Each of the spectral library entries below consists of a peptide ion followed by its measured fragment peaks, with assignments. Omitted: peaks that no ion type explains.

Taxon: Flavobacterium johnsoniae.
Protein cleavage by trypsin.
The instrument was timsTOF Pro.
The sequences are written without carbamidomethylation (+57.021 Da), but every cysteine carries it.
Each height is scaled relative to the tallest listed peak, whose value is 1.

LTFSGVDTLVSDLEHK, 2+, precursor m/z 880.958
(391.195, 0.049) <internal FSGV>
(431.222, 0.033) <b4-H2O>
(506.256, 0.114) <b5>
(526.293, 0.156) <y4>
(577.334, 0.077) <a6>
(587.319, 0.258) <b6-H2O>
(605.331, 0.081) <b6>
(623.304, 0.030) <y5-H2O>
(641.324, 0.056) <y5>
(656.842, 0.046) <y12++>
(691.344, 0.040) <y13-H2O++>
(728.356, 0.219) <y6>
(764.895, 0.041) <y14-H2O++>
(821.401, 0.059) <b8>
(827.430, 0.154) <y7>
(871.943, 0.142) <prec-H2O++>
(916.480, 0.041) <b9-H2O>
(934.490, 0.071) <b9>
(940.510, 0.037) <y8>
(1041.552, 0.043) <y9>
(1139.580, 0.029) <y10-NH3>
(1156.597, 0.064) <y10>
(1157.590, 0.075) <y10 M+1>
(1312.675, 0.030) <y12>
(1399.707, 0.222) <y13>
(1546.783, 0.289) <y14>
(1760.911, 1.000) <prec>
Probability correct: 99%